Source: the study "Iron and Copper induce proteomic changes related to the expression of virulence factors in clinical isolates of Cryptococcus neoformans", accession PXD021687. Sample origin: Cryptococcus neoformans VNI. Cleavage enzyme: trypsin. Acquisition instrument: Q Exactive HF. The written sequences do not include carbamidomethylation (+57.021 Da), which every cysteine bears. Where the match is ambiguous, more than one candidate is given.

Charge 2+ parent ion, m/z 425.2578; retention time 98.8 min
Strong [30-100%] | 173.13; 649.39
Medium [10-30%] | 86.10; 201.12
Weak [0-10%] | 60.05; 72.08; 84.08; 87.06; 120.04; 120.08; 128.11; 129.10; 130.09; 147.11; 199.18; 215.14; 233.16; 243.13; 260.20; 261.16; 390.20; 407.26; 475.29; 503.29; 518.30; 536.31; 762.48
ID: SLLEFLK [0.99]
Chemical formula: C41H68N8O11
Monoisotopic mass: 848.5008 Da
Precursor error: +0.3 ppm
Share of listed intensity explained: 96%
Backbone bonds with an ion: 6 of 6
Protein's organism: Cryptococcus neoformans
Order taken from the database: none
Peak assignments: a1 (60.05) | imm K-NH3 (84.08) | imm L/I (86.10) | imm F (120.08) | y1-H2O (129.10) | y1-NH3 (130.09) | y1 (147.11) | a2 (173.13) | b2 (201.12) | internal LE-CO (215.14) | internal FL-CO (233.16) | internal LE (243.13) | y2 (260.20) | internal FL (261.16) | internal LEF (390.20) | y3 (407.26) | internal LLEF (503.29) | y4-H2O (518.30) | y4 (536.31) | y5 (649.39) | y6 (762.48)